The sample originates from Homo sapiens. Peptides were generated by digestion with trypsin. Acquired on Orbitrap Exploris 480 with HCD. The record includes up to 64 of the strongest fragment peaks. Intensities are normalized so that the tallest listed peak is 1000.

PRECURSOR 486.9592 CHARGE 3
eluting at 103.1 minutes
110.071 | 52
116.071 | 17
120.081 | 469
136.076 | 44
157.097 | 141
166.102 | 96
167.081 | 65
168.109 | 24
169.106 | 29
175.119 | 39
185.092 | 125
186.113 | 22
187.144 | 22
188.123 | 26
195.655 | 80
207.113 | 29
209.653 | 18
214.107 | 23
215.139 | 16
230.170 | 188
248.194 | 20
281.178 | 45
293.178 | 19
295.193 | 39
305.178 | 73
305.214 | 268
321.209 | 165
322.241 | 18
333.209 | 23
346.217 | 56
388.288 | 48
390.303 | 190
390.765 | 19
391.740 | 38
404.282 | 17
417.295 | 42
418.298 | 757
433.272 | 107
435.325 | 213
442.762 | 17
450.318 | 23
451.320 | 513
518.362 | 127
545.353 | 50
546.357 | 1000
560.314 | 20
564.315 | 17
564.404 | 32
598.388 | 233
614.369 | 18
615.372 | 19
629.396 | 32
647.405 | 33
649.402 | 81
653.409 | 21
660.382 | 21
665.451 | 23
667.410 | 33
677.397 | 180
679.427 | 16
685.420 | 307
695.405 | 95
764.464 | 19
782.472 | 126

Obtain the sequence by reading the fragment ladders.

Neutral mass 1457.856 Da (precursor m/z 486.9592, 3+).

Reading from the C-terminal end, the y series starts at water plus a proton (19.018):
y1 451.320: +432.302 = K(+304.21)
y2 598.388: +147.068 = F
y3 685.420: +87.032 = S
y4 782.472: +97.052 = P
Step from the final y ion to the whole peptide (MH+): 676.39 = a gap, left open

Reading from the N-terminal end, the b series starts at a proton (1.007):
b1 418.298: +417.291 = L/I with the terminal +304.21
b2 546.357: +128.059 = Q
b3 677.397: +131.040 = M

The spectrum matches (tmtpro)-LQMPSFK(tmtpro), whose calculated mass is 1457.856 Da. Telling L from I takes more than these masses.

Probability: 99%
Assignments:
| m/z | ion |
|---|---|
| 546.357 | b2 |
| 418.298 | b1 |
| 451.320 | y1 |
| 120.081 | imm. F |
| 685.420 | y3 |
| 305.214 | cleaved tag |
| 598.388 | y2 |
| 390.303 | a1 |
| 677.397 | b3 |
| 157.097 | internal PS-CO |
| 518.362 | a2 |
| 782.472 | y4 |
| 185.092 | internal PS |
| 649.402 | a3 |
| 305.178 | y5^3 |
| 167.081 | internal PS-H2O |
| 391.740 | y4^2 |
| 667.410 | y3-H2O |
| 764.464 | y4-H2O |